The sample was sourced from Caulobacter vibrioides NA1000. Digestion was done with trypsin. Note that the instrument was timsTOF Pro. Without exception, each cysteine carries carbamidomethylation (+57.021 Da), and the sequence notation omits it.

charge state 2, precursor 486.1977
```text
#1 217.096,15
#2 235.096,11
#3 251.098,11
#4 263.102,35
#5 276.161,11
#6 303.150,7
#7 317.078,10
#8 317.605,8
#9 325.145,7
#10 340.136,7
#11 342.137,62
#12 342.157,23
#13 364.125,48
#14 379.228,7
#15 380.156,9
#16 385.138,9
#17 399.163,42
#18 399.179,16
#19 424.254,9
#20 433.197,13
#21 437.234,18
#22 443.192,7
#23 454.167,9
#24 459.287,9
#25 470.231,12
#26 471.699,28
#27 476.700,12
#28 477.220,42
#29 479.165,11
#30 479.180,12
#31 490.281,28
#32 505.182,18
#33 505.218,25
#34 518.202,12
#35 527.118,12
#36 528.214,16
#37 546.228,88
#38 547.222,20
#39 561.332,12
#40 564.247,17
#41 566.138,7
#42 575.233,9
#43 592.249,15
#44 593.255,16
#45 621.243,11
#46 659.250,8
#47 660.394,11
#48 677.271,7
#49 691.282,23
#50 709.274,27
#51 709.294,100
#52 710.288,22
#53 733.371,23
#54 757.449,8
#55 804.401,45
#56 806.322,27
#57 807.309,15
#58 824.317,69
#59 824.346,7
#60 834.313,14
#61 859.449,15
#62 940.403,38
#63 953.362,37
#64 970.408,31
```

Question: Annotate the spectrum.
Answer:
263.102 → b2
342.137 → y3
342.157 → int FGH
399.163 → y4
399.179 → int FGHG
505.218 → int YFGH
528.214 → y5-H2O
546.228 → y5
691.282 → y6-H2O
709.294 → y6
806.322 → b7-H2O
824.317 → y7
824.346 → b7

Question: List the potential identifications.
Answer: FDYFGHGE
Reliability: 99%

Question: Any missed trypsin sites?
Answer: None.

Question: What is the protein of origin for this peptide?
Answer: Palmitoyl-protein thioesterase ABHD10, mitochondrial (CCNA_01105, A0A0H3C5J8), residues 60 to 67.

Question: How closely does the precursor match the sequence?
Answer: The calculated m/z equals 486.1983; accordingly, the error equals -1.3 ppm.

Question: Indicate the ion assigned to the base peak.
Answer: m/z 709.294, ion y6, the last 6 residues (YFGHGE), charge 1+.